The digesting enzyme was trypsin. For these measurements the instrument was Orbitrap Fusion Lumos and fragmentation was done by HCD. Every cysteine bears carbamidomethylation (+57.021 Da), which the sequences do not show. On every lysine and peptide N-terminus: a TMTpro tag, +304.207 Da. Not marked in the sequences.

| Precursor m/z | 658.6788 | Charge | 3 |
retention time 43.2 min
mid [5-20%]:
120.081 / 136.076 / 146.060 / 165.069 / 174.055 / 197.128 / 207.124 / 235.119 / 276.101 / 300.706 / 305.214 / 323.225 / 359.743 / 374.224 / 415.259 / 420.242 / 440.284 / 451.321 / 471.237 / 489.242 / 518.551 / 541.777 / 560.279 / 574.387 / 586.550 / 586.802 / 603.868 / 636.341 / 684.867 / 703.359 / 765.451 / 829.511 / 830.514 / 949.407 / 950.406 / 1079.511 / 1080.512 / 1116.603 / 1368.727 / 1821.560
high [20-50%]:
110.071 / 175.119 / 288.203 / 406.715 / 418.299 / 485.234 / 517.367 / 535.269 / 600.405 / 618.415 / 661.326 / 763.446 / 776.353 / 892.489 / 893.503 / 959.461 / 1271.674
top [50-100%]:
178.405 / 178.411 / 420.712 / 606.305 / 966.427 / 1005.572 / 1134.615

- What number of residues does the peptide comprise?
  The peptide has 14 residues.

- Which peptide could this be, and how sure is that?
  - DDAPHELESQFILR: 0.99

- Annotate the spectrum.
  110.071 [immonium H] | 120.081 [immonium F] | 175.119 [y1] | 207.124 [internal PH-CO] | 235.119 [internal PH] | 288.203 [y2] | 305.214 [intact tag] | 420.242 [b1] | 420.712 [b5++] | 485.234 [b6++] | 535.269 [b2] | 541.777 [b7++] | 606.305 [b3] | 636.341 [y10++] | 684.867 [y11++] | 703.359 [b4] | 763.446 [y6] | 892.489 [y7] | 1005.572 [y8] | 1116.603 [y9-H2O] | 1134.615 [y9] | 1271.674 [y10] | 1368.727 [y11]

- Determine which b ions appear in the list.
  b1, b2, b3, b4, b5, b6 and b7.

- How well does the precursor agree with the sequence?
  Calc. m/z 658.6799, error -1.7 ppm.

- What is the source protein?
  Transcription initiation factor TFIID subunit 7 (TAF7, Q15545), residues 6 to 19.

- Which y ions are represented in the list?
  y1, y2, y6, y7, y8, y9, y10 and y11.